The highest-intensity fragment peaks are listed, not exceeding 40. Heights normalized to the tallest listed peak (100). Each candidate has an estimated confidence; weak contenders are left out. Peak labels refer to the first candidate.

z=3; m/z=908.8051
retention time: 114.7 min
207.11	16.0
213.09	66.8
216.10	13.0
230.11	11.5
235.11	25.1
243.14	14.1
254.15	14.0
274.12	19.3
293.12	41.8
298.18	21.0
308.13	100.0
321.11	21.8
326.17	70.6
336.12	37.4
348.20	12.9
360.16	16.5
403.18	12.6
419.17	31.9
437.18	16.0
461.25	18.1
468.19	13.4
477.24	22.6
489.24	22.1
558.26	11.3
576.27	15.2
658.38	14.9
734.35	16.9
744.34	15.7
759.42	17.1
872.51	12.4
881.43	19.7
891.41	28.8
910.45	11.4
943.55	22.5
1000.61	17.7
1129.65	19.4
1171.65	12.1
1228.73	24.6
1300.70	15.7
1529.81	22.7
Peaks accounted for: y5 = 658.38; y6 = 759.42; y7 = 872.51; y8 = 943.55; y10 = 1171.65; y11 = 1300.70; y13 = 1529.81; b2 = 336.12; a2 = 308.13
Interpretation: [Carbamidomethyl]-DYFTNLASLLTQEDIALTHFNLK (0.20); D[Carbamidomethyl]YFTNLASLLTQEDIALTHFNLK (0.20); other (0.60)
The site of the modification is ambiguous.

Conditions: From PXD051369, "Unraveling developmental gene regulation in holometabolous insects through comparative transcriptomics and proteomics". Source species: Bombyx mori. Recorded for this sample: material: whole animal; time: egg, freshly laid (white); stage: egg. The proteins underwent trypsin digestion. How were the spectra acquired? On Orbitrap Exploris 480, using HCD.